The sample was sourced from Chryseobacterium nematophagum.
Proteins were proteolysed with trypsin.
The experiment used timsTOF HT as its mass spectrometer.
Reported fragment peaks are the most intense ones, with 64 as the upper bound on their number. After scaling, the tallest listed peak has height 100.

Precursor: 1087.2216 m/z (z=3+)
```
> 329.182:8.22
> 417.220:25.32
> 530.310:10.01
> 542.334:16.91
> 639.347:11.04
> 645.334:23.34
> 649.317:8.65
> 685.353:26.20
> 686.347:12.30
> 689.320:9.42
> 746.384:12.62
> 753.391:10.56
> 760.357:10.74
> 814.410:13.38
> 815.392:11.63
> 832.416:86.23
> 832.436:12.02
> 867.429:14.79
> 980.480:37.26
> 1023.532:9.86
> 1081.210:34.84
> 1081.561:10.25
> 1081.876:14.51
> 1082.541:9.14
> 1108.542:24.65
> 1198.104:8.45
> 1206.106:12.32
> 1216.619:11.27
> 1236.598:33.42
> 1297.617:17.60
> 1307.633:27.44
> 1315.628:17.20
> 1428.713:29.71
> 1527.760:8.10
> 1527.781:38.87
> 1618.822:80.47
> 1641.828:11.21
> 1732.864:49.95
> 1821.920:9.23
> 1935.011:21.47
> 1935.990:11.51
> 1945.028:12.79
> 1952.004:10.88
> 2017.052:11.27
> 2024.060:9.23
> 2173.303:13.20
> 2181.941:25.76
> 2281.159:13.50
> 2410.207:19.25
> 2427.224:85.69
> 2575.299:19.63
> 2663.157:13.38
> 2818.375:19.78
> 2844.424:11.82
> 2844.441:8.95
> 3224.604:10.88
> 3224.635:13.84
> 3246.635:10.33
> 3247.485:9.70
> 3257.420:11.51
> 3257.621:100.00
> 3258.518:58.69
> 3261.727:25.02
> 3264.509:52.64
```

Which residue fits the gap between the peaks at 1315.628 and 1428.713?
Taking the difference yields 113.085, in agreement with leucine or isoleucine (L/I), residue mass 113.084.

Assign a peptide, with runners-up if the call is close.
TVQINEFPNNSALVNPTLAQQFSTDIQNR (prob. 0.99)

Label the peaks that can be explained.
832.42 → b(7)
2427.22 → b(22)
1618.82 → y(14)
1732.86 → y(15)
1527.78 → b(14)
980.48 → y(8)
1081.21 → p-H2O+++
1236.60 → y(10)
1428.71 → b(13)
1307.63 → y(11)
685.35 → b(6)
417.22 → y(3)
1108.54 → y(9)
645.33 → y(5)
1935.01 → b(18)-H2O
2818.38 → y(25)
2575.30 → y(23)
2410.21 → b(22)-NH3
1297.62 → b(12)-H2O
1315.63 → b(12)
814.41 → b(7)-H2O
1945.03 → y(17)
746.38 → y(6)
1206.11 → y(22)-NH3++
815.39 → b(7)-NH3
1935.99 → b(18)-NH3
1641.83 → b(15)
639.35 → int PTLAQQ
530.31 → y(4)
1821.92 → b(17)-H2O
2024.06 → b(19)
329.18 → b(3)

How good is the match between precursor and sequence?
Referenced to the computed m/z of 1087.2162, the error is +4.9 ppm.

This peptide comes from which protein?
LptE family protein (D1631_04100, A0A3M7TDP5), residues 41 to 69 (other genes whose proteins hold it: 1).

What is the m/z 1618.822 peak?
m/z 1618.822, ion y(14), the last 14 residues (PTLAQQFSTDIQNR), charge 1+.